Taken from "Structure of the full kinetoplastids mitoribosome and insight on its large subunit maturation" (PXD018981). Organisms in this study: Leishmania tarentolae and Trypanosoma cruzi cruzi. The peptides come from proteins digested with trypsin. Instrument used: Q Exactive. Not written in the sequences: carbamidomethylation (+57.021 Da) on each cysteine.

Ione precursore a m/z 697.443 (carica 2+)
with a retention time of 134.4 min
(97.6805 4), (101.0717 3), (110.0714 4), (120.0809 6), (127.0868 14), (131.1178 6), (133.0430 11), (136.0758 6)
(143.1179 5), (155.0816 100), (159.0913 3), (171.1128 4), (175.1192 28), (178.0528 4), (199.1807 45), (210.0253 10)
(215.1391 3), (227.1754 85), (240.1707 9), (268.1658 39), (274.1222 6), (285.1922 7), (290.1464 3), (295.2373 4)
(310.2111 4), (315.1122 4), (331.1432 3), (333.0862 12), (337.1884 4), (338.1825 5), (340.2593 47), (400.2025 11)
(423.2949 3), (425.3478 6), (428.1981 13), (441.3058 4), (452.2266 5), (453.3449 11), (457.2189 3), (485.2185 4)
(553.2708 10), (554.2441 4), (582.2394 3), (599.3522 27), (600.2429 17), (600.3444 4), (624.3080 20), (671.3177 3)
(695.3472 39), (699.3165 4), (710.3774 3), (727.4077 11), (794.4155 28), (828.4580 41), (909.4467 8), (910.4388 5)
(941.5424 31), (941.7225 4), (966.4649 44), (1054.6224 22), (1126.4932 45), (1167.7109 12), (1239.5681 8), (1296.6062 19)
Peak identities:
* 175.1192 = y1 +R
* 290.1464 = y2 +D
* 599.3522 = y5 +PVL
* 727.4077 = y6 +Q
* 828.4580 = y7 +T
* 941.5424 = y8 +L
* 1054.6224 = y9 +L
* 1167.7109 = y10 +L
* 227.1754 = b2 +LL
* 340.2593 = b3 +L
* 453.3449 = b4 +L
* 710.3774 = y6-NH3
* 199.1807 = a2
* 425.3478 = a4
* 310.2111 = internal-PVL
* 441.3058 = internal-LLLT
* 101.0717 = imm. Q
Shortlist:
- LLLLLTQPVLDR - 0.99
Calculated monoisotopic mass: 1392.8704 Da
Explained intensity: 40%
Cleavages seen: 8 of 11
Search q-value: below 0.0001
Organism: Leishmania tarentolae
Residues whose order the peaks leave open: P8-L10